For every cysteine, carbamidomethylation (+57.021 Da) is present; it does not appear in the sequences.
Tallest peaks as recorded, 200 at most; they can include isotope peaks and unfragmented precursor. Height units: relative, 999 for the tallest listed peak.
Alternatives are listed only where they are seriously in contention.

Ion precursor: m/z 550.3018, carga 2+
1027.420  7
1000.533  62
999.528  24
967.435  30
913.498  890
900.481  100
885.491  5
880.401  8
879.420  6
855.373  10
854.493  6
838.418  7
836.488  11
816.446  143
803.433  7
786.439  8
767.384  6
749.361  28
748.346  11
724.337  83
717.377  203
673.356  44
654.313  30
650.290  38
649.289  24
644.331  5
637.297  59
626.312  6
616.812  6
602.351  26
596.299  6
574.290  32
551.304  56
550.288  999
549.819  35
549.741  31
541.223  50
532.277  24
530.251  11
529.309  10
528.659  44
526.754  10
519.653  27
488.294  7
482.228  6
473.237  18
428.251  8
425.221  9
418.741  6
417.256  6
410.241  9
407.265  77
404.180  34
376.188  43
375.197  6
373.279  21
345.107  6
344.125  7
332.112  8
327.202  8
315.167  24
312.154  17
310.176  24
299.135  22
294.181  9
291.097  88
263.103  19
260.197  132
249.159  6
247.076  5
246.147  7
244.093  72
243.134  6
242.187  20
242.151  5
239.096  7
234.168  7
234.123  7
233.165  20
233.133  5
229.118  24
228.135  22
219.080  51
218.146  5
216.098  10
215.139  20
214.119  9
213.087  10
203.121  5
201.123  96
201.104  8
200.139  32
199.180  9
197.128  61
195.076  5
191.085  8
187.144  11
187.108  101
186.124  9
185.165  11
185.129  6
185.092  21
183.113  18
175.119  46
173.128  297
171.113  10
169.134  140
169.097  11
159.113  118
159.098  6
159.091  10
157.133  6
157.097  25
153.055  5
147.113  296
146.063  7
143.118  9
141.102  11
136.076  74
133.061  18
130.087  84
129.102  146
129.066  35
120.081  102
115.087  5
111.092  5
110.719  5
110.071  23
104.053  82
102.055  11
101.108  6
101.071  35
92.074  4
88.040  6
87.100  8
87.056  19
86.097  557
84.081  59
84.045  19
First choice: VSPVDNDILK
ID confidence: very strong, 99%
Mods: none
Formula: C48H82N12O17
Theoretical neutral mass: 1098.5921 Da
Matched intensity: 49%
Bonds covered: 8 of 9
Precursor neutral mass: 1098.589 Da
Annotation: 147.113 = y1; 260.197 = y2; 373.279 = y3; 602.351 = y5; 717.377 = y6; 816.446 = y7; 913.498 = y8; 1000.533 = y9; 187.108 = b2; 129.102 = y1-H2O; 130.087 = y1-NH3; 242.187 = y2-H2O; 169.097 = b2-H2O; 159.113 = a2; 157.097 = internal SP-CO; 169.134 = internal PV-CO; 185.092 = internal SP; 197.128 = internal PV; 201.123 = internal DI-CO; 229.118 = internal DI; 312.154 = internal PVD; 345.107 = internal DND; 541.223 = internal PVDND; 654.313 = internal PVDNDI; 84.081 = K-NH3 immonium; 86.097 = L/I immonium; 87.056 = N immonium; 88.040 = D immonium; 101.108 = K immonium; 87.100 = L/I immonium+i

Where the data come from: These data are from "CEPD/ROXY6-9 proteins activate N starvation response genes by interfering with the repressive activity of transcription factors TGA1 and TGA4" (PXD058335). The analysed material came from Arabidopsis thaliana. Experimental condition: strain: Col-0; material: root; treatment: biotin 150 µM, 1 h; extract: streptavidin pull-down of biotinylated proteins. Protease for the digest: trypsin. For these measurements the instrument was Q Exactive HF. Note that fragments of known charge are reported as if singly charged.